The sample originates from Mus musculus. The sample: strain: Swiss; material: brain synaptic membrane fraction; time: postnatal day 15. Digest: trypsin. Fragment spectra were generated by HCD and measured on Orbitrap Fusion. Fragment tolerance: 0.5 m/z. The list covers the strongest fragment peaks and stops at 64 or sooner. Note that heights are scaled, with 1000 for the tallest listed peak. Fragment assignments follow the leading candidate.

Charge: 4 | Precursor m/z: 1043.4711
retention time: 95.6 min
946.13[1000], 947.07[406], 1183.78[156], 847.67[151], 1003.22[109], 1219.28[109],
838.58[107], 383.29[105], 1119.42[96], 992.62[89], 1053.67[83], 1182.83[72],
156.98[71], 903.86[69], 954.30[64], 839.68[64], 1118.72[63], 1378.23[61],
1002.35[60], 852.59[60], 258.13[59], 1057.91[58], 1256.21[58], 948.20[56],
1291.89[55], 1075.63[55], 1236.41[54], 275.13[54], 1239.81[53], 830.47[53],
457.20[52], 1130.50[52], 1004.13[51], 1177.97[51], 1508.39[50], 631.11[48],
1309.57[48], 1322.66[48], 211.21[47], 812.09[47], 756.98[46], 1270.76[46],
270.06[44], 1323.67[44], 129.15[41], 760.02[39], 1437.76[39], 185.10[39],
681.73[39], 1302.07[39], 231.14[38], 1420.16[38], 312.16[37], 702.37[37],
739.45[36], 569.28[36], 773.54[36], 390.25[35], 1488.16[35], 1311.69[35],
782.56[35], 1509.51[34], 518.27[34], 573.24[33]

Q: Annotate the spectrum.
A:
| m/z | ion |
|---|---|
| 185.10 | b2 |
| 258.13 | y2-NH3 |
| 275.13 | y2 |
| 390.25 | y3 |
| 518.27 | y4 |
| 573.24 | b5 |
| 702.37 | b6 |
| 739.45 | b13²⁺ |
| 830.47 | b7 |
| 838.58 | b15-H2O²⁺ |
| 847.67 | b15²⁺ |
| 903.86 | b16²⁺ |
| 946.13 | y16²⁺ |
| 1239.81 | y21²⁺ |
| 1322.66 | y11 |
| 1323.67 | y11 isotope |

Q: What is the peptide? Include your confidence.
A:
1) LAMEQEQMGKDESSEIEMTIPGLDWGMEEVMQKDQK | 0.99

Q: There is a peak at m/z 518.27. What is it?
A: m/z 518.27 corresponds to y4, i.e. the last 4 residues (KDQK), charge 1+.